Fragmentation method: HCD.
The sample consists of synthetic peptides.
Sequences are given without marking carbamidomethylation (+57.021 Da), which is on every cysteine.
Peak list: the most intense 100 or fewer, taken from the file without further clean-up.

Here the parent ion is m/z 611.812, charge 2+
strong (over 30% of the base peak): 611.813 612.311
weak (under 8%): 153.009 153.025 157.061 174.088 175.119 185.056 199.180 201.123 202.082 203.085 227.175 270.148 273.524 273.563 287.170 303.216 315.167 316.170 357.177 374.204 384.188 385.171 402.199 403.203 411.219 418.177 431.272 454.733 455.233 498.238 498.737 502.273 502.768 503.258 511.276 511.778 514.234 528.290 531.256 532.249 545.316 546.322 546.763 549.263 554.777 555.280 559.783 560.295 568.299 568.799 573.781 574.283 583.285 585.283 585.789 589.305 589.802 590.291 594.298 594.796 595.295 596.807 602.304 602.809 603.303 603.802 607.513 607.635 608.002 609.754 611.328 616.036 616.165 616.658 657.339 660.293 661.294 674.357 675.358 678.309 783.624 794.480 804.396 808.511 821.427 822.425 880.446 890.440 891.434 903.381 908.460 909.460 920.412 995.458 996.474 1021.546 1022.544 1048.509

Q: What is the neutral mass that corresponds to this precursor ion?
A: Evaluating 2 × (m/z − 1.00728) gives 1221.609 Da.

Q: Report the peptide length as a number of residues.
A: It contains 10 residues.

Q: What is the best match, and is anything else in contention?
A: SNLSFENQKR - 99%

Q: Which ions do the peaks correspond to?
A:
a2 174.088
y1 175.119
b2-NH3 185.056
int LS 201.123
b2 202.082
b2 isotope 203.085
a3 287.170
y2 303.216
b3 315.167
b3 isotope 316.170
a4 374.204
b4-H2O 384.188
b4-NH3 385.171
b4 402.199
b4 isotope 403.203
y6^2 411.219
y3 431.272
y7^2 454.733
y7^2 isotope 455.233
y8-H2O^2 502.273
y8^2 511.276
y8^2 isotope 511.778
y4-NH3 528.290
b5-H2O 531.256
y4 545.316
y4 isotope 546.322
b5 549.263
y9-NH3^2 559.783
y9^2 568.299
y9^2 isotope 568.799
p-H2O^2 602.809
p-NH3^2 603.303
p-NH3^2 isotope 603.802
p^2 611.813
p^2 isotope 612.311
b6-H2O 660.293
b6-H2O isotope 661.294
y5 674.357
y5 isotope 675.358
b6 678.309
y6-NH3 804.396
y6 821.427
y6 isotope 822.425
y7-H2O 890.440
y7-NH3 891.434
b8-NH3 903.381
y7 908.460
y7 isotope 909.460
b8 920.412
y8 1021.546
y8 isotope 1022.544
b9 1048.509

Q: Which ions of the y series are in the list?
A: y1, y2, y3, y4, y5, y6, y7, y8 and y9.

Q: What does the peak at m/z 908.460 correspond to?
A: m/z 908.460 = y7; the last 7 residues (SFENQKR), charge 1+.

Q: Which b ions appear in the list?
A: b2, b3, b4, b5, b6, b8 and b9.